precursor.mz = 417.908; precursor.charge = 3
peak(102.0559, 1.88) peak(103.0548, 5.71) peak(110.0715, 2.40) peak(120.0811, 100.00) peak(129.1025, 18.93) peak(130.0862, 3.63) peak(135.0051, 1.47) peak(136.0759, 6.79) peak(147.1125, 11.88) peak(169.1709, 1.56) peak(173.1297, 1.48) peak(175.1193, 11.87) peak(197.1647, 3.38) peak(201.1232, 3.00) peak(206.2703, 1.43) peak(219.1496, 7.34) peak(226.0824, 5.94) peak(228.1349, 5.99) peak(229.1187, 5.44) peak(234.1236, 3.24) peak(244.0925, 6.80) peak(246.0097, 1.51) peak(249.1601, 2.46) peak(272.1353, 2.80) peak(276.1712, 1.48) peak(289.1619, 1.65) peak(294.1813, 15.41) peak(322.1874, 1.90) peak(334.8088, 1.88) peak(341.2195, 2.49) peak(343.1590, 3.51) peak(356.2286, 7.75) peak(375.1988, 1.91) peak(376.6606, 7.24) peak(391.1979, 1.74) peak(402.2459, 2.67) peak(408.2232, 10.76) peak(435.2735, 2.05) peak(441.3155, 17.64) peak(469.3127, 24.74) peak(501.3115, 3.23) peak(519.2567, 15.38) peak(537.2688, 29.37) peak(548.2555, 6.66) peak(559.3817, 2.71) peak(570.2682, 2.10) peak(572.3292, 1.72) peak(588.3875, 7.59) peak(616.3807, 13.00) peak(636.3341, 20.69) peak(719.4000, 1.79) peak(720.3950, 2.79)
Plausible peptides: {"KLGGLFVENFK": "99%"}
Modifications: none
Backbone bonds with an ion: 7 of 10
Fragment matches: 147.11 (y1 +K) | 294.18 (y2 +F) | 408.22 (y3 +N) | 537.27 (y4 +E) | 636.33 (y5 +V) | 356.23 (b4) | 469.31 (b5 +L) | 616.38 (b6 +F) | 129.10 (y1-H2O) | 130.09 (y1-NH3) | 276.17 (y2-H2O) | 391.20 (y3-NH3) | 519.26 (y4-H2O) | 441.32 (a5) | 588.39 (a6) | 201.12 (int. VE-CO) | 226.08 (int. EN-H2O) | 228.13 (int. LGG) | 229.12 (int. VE) | 244.09 (int. EN) | 341.22 (int. LGGL) | 343.16 (int. VEN) | 375.20 (int. GGLF) | 102.06 (E immonium) | 120.08 (F immonium)

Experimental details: Origin (species): Verticillium dahliae JR2. The sample: strain: JR2; material: mycelium; medium: potato dextrose medium; time: 72 h growth; extract: GFP-Trap affinity pull-down. Proteins were proteolysed with trypsin. Acquired on Q Exactive HF. The peak lists were processed by MaxQuant, which moves fragments of known charge to their 1+ m/z.